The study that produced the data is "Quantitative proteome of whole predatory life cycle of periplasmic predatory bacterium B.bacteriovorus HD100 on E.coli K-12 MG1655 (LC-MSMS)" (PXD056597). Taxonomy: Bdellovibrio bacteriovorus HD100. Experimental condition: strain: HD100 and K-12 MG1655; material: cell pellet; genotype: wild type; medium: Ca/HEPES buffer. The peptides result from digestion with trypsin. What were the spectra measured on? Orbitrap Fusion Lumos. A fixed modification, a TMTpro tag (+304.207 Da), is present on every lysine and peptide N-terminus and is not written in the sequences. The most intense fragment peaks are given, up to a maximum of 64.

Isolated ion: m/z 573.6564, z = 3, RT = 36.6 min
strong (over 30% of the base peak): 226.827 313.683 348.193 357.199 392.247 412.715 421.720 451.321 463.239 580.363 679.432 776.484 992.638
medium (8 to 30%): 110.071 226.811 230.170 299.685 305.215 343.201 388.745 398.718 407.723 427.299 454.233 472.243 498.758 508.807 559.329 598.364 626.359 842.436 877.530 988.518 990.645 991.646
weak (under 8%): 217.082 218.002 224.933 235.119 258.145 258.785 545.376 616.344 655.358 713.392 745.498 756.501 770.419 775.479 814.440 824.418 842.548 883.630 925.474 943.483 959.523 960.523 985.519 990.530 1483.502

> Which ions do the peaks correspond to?
451.321 = y1 | 580.363 = y2 | 679.432 = y3 | 776.484 = y4 | 388.745 = y4^2 | 877.530 = y5 | 392.247 = b1 | 626.359 = b3 | 313.683 = b3^2 | 713.392 = b4 | 357.199 = b4^2 | 842.436 = b5 | 421.720 = b5^2 | 943.483 = b6 | 472.243 = b6^2 | 655.358 = y9-H2O^2 | 348.193 = b4-H2O^2 | 824.418 = b5-H2O | 412.715 = b5-H2O^2 | 925.474 = b6-H2O | 463.239 = b6-H2O^2 | 598.364 = a3 | 814.440 = a5 | 217.082 = int. SE | 235.119 = int. PH | 110.071 = immonium H | 305.215 = intact tag

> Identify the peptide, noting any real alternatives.
#1 SPHSETPVEK, probability 0.99

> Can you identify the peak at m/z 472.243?
m/z 472.243 is assigned as b6^2, that is, the first 6 residues (SPHSET), charge 2+.

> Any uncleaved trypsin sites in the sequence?
None present.

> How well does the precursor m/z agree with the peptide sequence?
Computed m/z 573.6571, giving -1.3 ppm error.